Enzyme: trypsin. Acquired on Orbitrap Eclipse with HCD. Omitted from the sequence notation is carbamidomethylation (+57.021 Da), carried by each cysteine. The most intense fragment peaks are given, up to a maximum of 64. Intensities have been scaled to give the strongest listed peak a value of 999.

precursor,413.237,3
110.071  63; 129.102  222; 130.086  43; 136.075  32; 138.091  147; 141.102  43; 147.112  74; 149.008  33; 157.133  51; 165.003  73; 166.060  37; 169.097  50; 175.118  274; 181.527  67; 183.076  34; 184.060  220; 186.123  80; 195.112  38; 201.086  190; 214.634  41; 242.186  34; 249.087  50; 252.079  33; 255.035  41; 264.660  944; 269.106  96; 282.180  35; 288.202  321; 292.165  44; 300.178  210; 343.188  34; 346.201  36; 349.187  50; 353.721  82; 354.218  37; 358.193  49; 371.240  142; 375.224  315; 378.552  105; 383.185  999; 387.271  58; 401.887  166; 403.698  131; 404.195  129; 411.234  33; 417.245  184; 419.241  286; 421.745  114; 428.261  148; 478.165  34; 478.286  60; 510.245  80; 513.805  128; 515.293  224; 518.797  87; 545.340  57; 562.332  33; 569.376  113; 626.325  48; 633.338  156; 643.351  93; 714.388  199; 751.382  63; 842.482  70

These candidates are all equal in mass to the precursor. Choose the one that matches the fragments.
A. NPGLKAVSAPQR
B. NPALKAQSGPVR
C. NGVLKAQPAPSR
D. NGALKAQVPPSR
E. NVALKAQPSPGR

Option: B; peptide: NPALKAQSGPVR.

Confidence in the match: 99%
Annotated peaks: 175.118 -> y1, 186.123 -> y3++, 214.634 -> y4++, 282.180 -> int PAL, 349.187 -> y7-NH3++, 371.240 -> y3, 375.224 -> y11+++, 411.234 -> y4-NH3, 421.745 -> y8++, 428.261 -> y4, 478.286 -> y9++, 513.805 -> y10++, 515.293 -> y5, 562.332 -> y11++, 626.325 -> y6-NH3, 643.351 -> y6, 714.388 -> y7, 842.482 -> y8